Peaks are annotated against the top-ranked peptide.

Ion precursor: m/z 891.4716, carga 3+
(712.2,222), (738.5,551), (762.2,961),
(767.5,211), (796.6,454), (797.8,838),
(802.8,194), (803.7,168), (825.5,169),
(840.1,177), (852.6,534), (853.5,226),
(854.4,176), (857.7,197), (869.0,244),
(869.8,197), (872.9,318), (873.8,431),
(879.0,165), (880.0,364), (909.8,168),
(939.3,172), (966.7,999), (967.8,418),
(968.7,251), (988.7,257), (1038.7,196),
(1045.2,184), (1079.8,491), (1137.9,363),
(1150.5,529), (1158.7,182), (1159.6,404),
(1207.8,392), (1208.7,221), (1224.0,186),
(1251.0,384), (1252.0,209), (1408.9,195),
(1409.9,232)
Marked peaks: 738.5 y6 | 852.6 y7 | 966.7 y8 | 1079.8 y9 | 1150.5 y10 | 1207.8 y11 | 712.2 y13²⁺ | 939.3 y17²⁺ | 1158.7 y21²⁺ | 796.6 b8 | 909.8 b9 | 1038.7 b10 | 1137.9 b11 | 1251.0 b12 | 762.2 b15²⁺ | 797.8 b16²⁺ | 853.5 y7 isotope | 967.8 y8 isotope | 1208.7 y11 isotope | 1252.0 b12 isotope
Sequences that fit:
* AGLDPQTILEVLSQGAINNPM[Oxidation]FSLK (very strong)
PTMs: oxidation on M21; Elemental formula: C118H194N30O38S; Error: +1.4 ppm; Backbone bonds with an ion: 12 of 24; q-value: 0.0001; Source protein: SHSP domain-containing protein (SELMODRAFT_440437, D8RBR7); Position in protein: 328-352; Protein's organism: Selaginella moellendorffii; Measured neutral mass: 2671.393 Da

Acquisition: Source organism: Selaginella moellendorffii. Conditions of this sample: run type: fraction series; material: green tissue; extract: native protein extract, size exclusion chromatography; fraction: SEC fraction 26. The peptides come from proteins digested with trypsin. The peptides were measured on Orbitrap Fusion Lumos. Fragments were measured at unit resolution, so match them within 0.5 m/z.